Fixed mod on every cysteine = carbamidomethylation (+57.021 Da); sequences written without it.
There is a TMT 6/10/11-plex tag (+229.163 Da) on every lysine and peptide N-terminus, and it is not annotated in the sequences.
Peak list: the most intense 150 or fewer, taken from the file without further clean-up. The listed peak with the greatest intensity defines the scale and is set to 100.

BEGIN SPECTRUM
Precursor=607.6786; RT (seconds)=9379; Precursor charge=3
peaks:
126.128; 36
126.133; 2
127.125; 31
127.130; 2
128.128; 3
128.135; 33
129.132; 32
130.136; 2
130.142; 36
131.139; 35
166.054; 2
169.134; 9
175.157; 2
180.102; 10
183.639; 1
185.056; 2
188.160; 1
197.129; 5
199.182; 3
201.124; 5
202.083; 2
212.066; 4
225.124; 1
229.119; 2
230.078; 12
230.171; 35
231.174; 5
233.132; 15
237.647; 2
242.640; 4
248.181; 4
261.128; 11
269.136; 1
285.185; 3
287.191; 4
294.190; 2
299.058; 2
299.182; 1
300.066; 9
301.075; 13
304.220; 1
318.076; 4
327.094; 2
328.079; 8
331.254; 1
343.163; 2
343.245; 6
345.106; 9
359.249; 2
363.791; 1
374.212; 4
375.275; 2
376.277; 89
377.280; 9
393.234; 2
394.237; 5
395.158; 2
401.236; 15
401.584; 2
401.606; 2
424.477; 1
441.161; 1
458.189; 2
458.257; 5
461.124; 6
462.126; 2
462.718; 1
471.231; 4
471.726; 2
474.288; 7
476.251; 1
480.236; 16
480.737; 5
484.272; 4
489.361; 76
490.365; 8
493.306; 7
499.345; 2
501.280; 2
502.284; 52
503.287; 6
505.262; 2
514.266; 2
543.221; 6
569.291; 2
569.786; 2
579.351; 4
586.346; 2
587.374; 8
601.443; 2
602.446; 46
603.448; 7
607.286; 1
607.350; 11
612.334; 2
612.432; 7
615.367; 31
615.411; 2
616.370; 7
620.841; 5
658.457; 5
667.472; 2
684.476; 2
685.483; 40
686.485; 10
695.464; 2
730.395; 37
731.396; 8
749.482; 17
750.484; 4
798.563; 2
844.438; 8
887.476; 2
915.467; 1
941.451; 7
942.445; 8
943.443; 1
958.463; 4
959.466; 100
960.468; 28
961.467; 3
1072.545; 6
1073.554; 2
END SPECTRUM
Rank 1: GNTLDNDIM[+15.9949]LIK - near certain, 99%
PTMs: oxidation on M9
Precursor error: +1.1 ppm
Bonds covered: 11 of 11
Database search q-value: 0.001
Measured neutral mass: 1820.014 Da
Residues whose order the peaks leave open: none
Identified fragments:
reporter ion: 126.128
reporter ion: 126.133
reporter ion: 127.125
reporter ion: 127.130
reporter ion: 128.128
reporter ion: 128.135
reporter ion: 129.132
reporter ion: 130.136
reporter ion: 130.142
reporter ion: 131.139
int LD-28: 201.124
int DN-28: 202.083
int LD: 229.119
int DN: 230.078
intact tag: 230.171
intact tag 13C: 231.174
int IM[+15.9949]-28: 233.132
int IM[+15.9949]: 261.128
b1: 287.191
int LDN: 343.163
int DND: 345.106
y1-17: 359.249
int IM[+15.9949]L: 374.212
y1: 376.277
y1 13C: 377.280
b2: 401.236
int LDND: 458.189
a3: 474.288
b3-18: 484.272
y2: 489.361
y2 13C: 490.365
b3: 502.284
b3 13C: 503.287
p-64^3: 586.346
a4: 587.374
y3: 602.446
y3 13C: 603.448
b4: 615.367
b4 13C: 616.370
y4-64: 685.483
y4-64 13C: 686.485
b5: 730.395
b5 13C: 731.396
y4: 749.482
y4 13C: 750.484
y5-64: 798.563
b6: 844.438
b7-18: 941.451
b7-17: 942.445
b7-17 13C: 943.443
b7: 959.466
b7 13C: 960.468
b7 13C2: 961.467
b8: 1072.545
b8 13C: 1073.554

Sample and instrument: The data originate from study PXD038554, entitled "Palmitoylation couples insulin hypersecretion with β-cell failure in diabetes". Species of origin: Mus musculus. The study asks how the depalmitoylation enzyme APT1 (Lypla1) shapes insulin secretion and β-cell failure in diabetes. Palmitoylated proteins were enriched by acyl-resin assisted capture from pancreatic islets of APT1 global knockout mice and profiled by TMT-labelled proteomics to find APT1 substrates, leading to Scamp1. Recorded for this sample: material: pancreatic islets; extract: acyl-RAC palmitoylated protein enrichment. Digestion of the proteins employed trypsin. These spectra were measured on Q Exactive HF.